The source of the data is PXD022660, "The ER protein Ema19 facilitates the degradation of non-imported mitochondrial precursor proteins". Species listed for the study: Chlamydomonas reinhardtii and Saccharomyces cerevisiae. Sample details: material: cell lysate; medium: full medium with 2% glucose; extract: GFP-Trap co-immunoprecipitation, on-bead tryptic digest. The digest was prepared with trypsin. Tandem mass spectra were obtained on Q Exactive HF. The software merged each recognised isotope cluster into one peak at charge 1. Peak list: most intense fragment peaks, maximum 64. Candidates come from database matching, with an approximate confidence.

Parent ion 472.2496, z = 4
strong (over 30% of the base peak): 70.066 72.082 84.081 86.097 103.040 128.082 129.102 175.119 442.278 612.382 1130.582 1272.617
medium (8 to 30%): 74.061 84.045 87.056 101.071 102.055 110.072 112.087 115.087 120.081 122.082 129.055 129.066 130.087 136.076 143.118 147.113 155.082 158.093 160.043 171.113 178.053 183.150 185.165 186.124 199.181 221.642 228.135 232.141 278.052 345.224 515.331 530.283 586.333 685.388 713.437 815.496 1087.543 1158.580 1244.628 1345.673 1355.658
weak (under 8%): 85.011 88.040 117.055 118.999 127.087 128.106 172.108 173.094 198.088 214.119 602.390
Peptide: GGRGGFR[Methyl]PSGSGANTAPLGR (prob. 15%); alternatively GGR[Methyl]GGFRPSGSGANTAPLGR (prob. 15%)
Too few site-determining ions to place the modification firmly.
Annotation for the leading candidate:
- P immonium, 70.066
- T immonium, 74.061
- L/I immonium, 86.097
- a2, 87.056
- R-NH3 immonium, 112.087
- F immonium, 120.081
- y1-NH3, 158.093
- y1, 175.119
- y4^2, 221.642
- y2, 232.141
- y3, 345.224
- y4, 442.278
- b12, 1087.543
- a13, 1130.582
- b13, 1158.580
- a14, 1244.628
- b14, 1272.617
- b15-H2O, 1355.658